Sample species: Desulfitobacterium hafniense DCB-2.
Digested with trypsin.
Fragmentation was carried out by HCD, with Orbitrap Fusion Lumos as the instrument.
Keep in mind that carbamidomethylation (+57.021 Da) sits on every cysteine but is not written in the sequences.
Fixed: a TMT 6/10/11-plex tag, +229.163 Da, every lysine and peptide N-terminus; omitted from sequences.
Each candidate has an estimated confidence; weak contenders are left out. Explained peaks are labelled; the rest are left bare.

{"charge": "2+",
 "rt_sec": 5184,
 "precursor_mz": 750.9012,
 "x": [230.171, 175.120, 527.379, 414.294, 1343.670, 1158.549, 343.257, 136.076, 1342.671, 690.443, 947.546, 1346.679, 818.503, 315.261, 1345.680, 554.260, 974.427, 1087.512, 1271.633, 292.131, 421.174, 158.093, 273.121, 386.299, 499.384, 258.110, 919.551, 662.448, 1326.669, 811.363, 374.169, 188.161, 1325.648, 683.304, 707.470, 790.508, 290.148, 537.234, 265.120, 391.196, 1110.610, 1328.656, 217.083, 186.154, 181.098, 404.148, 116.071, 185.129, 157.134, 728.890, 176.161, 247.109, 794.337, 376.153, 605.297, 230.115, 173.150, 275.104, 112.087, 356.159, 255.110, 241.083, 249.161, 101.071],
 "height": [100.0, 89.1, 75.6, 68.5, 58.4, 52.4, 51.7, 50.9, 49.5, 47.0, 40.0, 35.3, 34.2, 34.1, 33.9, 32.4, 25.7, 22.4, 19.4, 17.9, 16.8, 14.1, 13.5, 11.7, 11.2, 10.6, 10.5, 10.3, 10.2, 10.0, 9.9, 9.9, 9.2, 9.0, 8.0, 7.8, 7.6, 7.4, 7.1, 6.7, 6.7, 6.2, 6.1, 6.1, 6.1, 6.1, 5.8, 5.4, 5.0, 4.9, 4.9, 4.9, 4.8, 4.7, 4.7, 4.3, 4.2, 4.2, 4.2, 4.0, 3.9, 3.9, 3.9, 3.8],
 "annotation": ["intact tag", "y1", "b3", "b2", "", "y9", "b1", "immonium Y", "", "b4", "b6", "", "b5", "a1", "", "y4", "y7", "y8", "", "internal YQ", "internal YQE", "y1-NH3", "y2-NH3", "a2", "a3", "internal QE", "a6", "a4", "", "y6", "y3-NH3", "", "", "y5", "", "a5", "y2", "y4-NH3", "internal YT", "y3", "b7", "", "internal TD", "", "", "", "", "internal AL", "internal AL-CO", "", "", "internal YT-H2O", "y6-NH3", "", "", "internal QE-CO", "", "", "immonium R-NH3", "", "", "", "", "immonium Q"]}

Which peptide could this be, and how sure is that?
LALYQEYTDR
Match confidence: secure

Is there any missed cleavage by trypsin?
No missed cleavages.

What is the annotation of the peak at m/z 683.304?
m/z 683.304: y5, the last 5 residues (EYTDR), charge 1+.

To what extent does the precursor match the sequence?
Theory gives m/z 750.8984; the error is then +3.7 ppm.

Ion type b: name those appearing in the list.
b1, b2, b3, b4, b5, b6 and b7.